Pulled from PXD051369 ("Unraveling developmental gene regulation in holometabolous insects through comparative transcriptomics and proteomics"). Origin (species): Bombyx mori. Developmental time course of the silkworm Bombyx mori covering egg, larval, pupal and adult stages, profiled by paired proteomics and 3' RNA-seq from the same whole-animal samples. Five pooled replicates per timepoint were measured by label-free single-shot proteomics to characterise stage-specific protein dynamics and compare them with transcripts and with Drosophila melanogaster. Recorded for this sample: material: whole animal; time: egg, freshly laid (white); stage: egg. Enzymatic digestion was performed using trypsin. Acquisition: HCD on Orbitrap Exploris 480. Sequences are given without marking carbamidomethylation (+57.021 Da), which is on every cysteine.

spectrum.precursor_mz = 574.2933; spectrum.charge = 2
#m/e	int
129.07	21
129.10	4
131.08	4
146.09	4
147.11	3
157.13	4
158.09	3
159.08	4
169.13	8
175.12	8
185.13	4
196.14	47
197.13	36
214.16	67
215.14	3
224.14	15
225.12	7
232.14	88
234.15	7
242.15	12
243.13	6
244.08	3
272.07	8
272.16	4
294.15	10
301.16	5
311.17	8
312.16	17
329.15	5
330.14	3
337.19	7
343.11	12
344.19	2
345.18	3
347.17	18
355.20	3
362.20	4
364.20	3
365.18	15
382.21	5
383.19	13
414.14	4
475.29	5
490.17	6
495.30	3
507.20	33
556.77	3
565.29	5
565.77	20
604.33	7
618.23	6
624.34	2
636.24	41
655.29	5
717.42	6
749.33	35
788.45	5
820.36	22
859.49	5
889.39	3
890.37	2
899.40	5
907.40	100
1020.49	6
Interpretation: QCAAIEIQSK
P(correct): 90%
Modified residues: only the fixed ones; Calculated mass: 1146.5703 Da; Precursor error: +1.5 ppm; Explained intensity: 10%; Backbone bonds with an ion: 8 of 9; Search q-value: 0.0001; Precursor neutral mass: 1146.572 Da
Fragment assignments: 343.11 b3-17, 272.07 b2-17, 234.15 y2, 604.33 y5, 717.42 y6, 655.29 b6-18, 859.49 y8, 565.29 prec-18^2+, 475.29 y4, 788.45 y7, 362.20 y3, 414.14 b4-17, 129.10 y1-18, 345.18 y3-17, 147.11 y1, 344.19 y3-18